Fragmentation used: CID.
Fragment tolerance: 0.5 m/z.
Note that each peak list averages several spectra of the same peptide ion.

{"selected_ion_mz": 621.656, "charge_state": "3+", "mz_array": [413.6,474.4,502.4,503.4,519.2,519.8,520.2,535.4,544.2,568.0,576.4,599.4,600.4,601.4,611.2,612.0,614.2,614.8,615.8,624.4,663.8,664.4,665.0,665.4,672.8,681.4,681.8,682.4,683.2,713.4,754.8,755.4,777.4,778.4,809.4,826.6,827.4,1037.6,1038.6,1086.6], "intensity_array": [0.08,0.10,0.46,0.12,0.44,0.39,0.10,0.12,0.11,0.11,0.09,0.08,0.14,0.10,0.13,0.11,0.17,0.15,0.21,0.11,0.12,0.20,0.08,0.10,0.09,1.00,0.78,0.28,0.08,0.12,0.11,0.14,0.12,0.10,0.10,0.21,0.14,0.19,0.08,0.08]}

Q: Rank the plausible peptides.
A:
  LGLAFPNLPYLEDGDTK - near certain, 99%

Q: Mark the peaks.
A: 474.4 (a5), 502.4 (b5), 503.4 (b5 isotope), 519.2 (y9++), 535.4 (y5), 544.2 (b10++), 599.4 (b6), 600.4 (b11++), 615.8 (precursor-H2O+++), 664.4 (y6), 681.4 (y12++), 713.4 (b7), 777.4 (y7), 826.6 (b8), 827.4 (b8 isotope), 1037.6 (y9), 1038.6 (y9 isotope), 1086.6 (b10)

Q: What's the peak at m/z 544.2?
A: Assignment for m/z 544.2: b10++, i.e. the first 10 residues (LGLAFPNLPY), charge 2+.

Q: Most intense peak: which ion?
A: m/z 681.4 is labelled y12++, which refers to the last 12 residues (PNLPYLEDGDTK), charge 2+.

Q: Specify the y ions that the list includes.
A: y5, y6, y7, y9 and y12.